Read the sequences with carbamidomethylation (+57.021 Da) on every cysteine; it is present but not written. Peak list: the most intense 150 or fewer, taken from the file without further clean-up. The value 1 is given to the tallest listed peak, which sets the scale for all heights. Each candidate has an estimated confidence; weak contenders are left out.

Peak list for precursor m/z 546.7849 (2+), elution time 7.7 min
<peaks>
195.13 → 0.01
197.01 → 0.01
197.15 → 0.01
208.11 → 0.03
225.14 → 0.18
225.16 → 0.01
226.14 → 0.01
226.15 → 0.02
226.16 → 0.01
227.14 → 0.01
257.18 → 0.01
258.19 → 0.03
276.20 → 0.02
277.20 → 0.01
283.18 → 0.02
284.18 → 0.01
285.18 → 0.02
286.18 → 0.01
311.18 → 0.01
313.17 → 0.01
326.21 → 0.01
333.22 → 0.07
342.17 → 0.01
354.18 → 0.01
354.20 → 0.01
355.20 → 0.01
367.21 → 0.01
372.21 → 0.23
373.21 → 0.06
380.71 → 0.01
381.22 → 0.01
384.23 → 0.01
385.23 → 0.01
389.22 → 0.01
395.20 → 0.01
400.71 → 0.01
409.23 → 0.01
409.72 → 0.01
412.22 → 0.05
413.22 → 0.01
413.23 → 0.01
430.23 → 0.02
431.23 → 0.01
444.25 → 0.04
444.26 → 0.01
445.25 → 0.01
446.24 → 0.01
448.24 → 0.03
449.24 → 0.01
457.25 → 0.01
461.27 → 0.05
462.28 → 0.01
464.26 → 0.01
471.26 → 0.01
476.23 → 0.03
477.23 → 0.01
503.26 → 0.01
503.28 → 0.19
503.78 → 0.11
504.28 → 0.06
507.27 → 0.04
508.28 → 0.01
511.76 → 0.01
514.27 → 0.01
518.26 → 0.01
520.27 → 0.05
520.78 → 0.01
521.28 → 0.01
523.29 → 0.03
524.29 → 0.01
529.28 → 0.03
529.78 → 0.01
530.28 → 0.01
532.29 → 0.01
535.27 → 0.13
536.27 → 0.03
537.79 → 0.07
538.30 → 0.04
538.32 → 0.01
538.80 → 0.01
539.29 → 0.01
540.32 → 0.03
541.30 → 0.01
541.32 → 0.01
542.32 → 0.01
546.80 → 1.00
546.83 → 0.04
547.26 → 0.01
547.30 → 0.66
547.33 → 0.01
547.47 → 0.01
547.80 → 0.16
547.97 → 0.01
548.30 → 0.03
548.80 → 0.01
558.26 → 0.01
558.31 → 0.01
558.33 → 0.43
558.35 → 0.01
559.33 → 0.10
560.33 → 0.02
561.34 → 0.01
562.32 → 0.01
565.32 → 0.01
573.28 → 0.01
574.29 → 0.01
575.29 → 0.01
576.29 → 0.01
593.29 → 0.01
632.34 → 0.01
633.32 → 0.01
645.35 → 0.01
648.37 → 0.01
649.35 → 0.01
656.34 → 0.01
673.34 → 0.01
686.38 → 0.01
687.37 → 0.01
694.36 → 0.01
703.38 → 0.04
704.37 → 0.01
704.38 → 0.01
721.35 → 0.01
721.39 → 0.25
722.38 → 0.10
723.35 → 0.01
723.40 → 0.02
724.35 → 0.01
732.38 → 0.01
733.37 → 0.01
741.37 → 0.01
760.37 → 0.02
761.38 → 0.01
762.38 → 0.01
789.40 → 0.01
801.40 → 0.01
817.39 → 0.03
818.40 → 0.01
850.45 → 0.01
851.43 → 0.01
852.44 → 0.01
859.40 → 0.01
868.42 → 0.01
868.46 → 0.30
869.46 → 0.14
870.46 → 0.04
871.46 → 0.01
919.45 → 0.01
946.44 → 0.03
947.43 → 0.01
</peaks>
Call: HSFYKPWK (confidence 0.85); else SHFYKPWK (confidence 0.10)
Modifications: none
Elemental formula: C55H73N13O11
Calculated monoisotopic mass: 1091.5553 Da
Precursor error: -0.0 ppm
Intensity explained: 39%
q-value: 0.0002
Neutral mass: 1091.555 Da
Annotated peaks, assuming the first: 197.15 [a2] | 225.14 [b2] | 333.22 [y2] | 354.20 [b3-H2O] | 372.21 [b3] | 373.21 [b3 isotope] | 412.22 [y3-H2O] | 413.22 [y3-H2O isotope] | 430.23 [y3] | 431.23 [y3 isotope] | 507.27 [a4] | 535.27 [b4] | 536.27 [b4 isotope] | 537.79 [precursor-H2O(2+)] | 540.32 [y4-H2O] | 541.30 [y4-H2O isotope] | 558.33 [y4] | 703.38 [y5-H2O] | 704.37 [y5-H2O isotope] | 721.39 [y5] | 722.38 [y5 isotope] | 732.38 [a6] | 760.37 [b6] | 850.45 [y6-H2O] | 851.43 [y6-H2O isotope] | 868.46 [y6] | 869.46 [y6 isotope] | 946.44 [b7] | 947.43 [b7 isotope]

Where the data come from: The sample was prepared from Saccharomyces cerevisiae. Enzyme used for proteolysis: trypsin. Fragment m/z values are accurate only to about 0.5.